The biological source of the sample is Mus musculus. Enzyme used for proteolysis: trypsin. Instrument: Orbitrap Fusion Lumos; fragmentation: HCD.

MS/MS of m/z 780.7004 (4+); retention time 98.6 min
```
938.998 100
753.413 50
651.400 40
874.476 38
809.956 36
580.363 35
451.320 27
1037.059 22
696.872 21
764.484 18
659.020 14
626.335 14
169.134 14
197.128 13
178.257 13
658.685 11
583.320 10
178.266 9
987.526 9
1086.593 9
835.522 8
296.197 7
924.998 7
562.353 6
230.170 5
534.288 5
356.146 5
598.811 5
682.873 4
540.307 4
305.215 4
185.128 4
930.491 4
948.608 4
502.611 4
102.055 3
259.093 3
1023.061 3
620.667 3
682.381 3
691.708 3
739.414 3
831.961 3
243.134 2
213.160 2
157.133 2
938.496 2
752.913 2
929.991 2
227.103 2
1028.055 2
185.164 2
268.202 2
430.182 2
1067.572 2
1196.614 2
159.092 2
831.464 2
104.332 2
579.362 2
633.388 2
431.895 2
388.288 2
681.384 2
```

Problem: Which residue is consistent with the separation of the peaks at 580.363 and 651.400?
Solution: With a residue mass of 71.037, alanine (A) matches the gap of 71.037.

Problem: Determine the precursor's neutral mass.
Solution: The value is 3118.772 Da, the product of (m/z − 1.00728) and 4.

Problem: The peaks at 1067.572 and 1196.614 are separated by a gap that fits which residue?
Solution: The gap amounts to 129.042; the matching residue is glutamate (E) at residue mass 129.043.

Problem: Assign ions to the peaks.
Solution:
451.320  y1 +K[TMTpro]
580.363  y2 +E
651.400  y3 +A
764.484  y4 +L
835.522  y5 +A
948.608  y6 +L
1067.572  b6
534.288  b6^2+
1196.614  b7 +E
598.811  b7^2+
431.895  b8^3+ +P
696.872  b9^2+ +V
753.413  b10^2+ +L
502.611  b10^3+
809.956  b11^2+ +L
540.307  b11^3+
874.476  b12^2+ +E
583.320  b12^3+
938.998  b13^2+ +E
626.335  b13^3+
987.526  b14^2+ +P
658.685  b14^3+
1037.059  b15^2+ +V
691.708  b15^3+
1086.593  b16^2+ +V
562.353  y2-H2O
633.388  y3-H2O
929.991  b13-H2O^2+
930.491  b13-NH3^2+
1028.055  b15-H2O^2+
157.133  internal LA-CO
169.134  internal PV-CO
185.128  internal LA
185.164  internal VL-CO
197.128  internal PV
213.160  internal VL
227.103  internal EP
243.134  internal LE
259.093  internal EE
296.197  internal PVV
356.146  internal EEP
681.384  internal PVLLEE
102.055  imm E
159.092  imm W
305.215  intact tag
659.020  b14^3+ isotope

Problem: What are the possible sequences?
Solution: [TMTpro]-AWRHPDEPVLLEEPVVLALAEK[TMTpro] [confident, 99%]

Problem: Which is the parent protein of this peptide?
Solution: Aldo-keto reductase family 1 member A1 (Akr1a1, Q9JII6), residues 219 to 240.

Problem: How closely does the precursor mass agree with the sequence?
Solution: The error is +1.6 ppm relative to the theoretical m/z of 780.6992.

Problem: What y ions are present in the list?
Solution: y1, y2, y3, y4, y5 and y6.

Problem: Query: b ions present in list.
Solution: b6, b7, b8, b9, b10, b11, b12, b13, b14, b15 and b16.